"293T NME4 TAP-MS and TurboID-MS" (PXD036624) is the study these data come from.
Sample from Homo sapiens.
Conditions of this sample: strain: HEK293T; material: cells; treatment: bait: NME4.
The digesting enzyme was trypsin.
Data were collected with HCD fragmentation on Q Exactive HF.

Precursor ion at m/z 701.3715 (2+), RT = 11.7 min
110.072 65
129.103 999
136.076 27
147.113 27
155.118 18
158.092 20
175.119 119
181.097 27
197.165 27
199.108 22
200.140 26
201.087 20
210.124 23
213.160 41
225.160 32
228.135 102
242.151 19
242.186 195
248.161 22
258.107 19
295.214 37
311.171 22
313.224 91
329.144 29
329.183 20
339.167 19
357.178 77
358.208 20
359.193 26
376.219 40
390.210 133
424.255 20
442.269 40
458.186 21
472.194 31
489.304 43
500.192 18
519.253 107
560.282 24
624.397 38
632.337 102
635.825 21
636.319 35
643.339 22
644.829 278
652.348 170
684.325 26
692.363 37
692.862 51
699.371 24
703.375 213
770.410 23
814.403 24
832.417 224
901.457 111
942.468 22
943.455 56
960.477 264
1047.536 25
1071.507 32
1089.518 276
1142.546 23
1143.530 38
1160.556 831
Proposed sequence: LKAEQEALESQR
Match confidence: confident, 99%
Mods: none
Molecular formula: C58H100N18O22
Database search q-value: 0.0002
Protein: Centrosome-associated protein 350 (CEP350, Q5VT06)
Protein positions: 1385-1396
Order not fixed by the main ion series: S10-Q11
Identified fragments:
* 158.092 = y1-NH3
* 175.119 = y1
* 200.140 = int KA
* 201.087 = int AE
* 225.160 = b2-NH3
* 242.186 = b2
* 258.107 = int EQ
* 295.214 = b3-H2O
* 311.171 = int KAE-H2O
* 313.224 = b3
* 329.144 = int AEQ
* 329.183 = int KAE
* 390.210 = y3
* 424.255 = b4-H2O
* 442.269 = b4
* 458.186 = int AEQE
* 519.253 = y4
* 632.337 = y5
* 635.825 = y11-H2O^2
* 636.319 = y11-NH3^2
* 644.829 = y11^2
* 692.363 = precursor-H2O^2
* 692.862 = precursor-NH3^2
* 699.371 = b6
* 703.375 = y6
* 770.410 = b7
* 814.403 = y7-H2O
* 832.417 = y7
* 942.468 = y8-H2O
* 943.455 = y8-NH3
* 960.477 = y8
* 1071.507 = y9-H2O
* 1089.518 = y9
* 1142.546 = y10-H2O
* 1143.530 = y10-NH3
* 1160.556 = y10